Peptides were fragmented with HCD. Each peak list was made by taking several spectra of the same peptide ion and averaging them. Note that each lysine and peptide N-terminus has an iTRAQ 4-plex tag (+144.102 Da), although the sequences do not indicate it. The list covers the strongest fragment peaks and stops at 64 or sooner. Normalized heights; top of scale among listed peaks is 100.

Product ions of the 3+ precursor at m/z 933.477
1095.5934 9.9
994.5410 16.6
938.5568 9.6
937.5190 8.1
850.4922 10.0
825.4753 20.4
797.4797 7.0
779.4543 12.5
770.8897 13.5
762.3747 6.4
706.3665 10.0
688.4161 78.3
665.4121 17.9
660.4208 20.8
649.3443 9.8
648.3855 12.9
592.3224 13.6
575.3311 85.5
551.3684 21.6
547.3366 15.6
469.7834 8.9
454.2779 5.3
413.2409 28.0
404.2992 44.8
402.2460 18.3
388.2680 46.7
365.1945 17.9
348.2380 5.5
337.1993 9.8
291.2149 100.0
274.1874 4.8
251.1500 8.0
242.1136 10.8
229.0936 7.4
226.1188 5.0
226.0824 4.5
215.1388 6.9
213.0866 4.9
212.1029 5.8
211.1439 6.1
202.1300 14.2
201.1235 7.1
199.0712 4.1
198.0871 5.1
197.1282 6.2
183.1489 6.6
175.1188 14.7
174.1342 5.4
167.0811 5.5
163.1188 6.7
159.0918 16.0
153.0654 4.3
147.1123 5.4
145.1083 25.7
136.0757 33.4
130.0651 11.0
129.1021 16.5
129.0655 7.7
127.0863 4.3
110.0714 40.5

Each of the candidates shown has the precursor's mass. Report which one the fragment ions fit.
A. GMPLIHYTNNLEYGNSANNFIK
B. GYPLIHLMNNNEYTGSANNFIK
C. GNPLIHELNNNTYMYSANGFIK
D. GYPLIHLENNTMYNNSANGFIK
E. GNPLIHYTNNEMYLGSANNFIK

Best fit: B
b and y ions matched in the spectrum: 8 for A, 21 for B, 5 for C, 12 for D and 10 for E.

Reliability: 99%
Interpreted peaks:
Imm-H: 110.0714
Imm-Y: 136.0757
intact tag: 145.1083
a_1+: 174.1342
int. PL-CO: 183.1489
b_1+: 202.1300
int. PL: 211.1439
int. NN: 229.0936
int. IH: 251.1500
y_1-NH3+: 274.1874
y_1+: 291.2149
a_2+: 337.1993
b_2+: 365.1945
y_2+: 404.2992
b_6++: 413.2409
b_7++: 469.7834
a_4+: 547.3366
y_3+: 551.3684
b_4+: 575.3311
b_9++: 592.3224
y_4-NH3+: 648.3855
b_10++: 649.3443
a_5+: 660.4208
y_4+: 665.4121
b_5+: 688.4161
b_11++: 706.3665
b_12-NH3++: 762.3747
b_12++: 770.8897
y_5+: 779.4543
a_6+: 797.4797
b_6+: 825.4753
y_6+: 850.4922
y_7+: 937.5190
b_7+: 938.5568
y_8+: 994.5410
y_9+: 1095.5934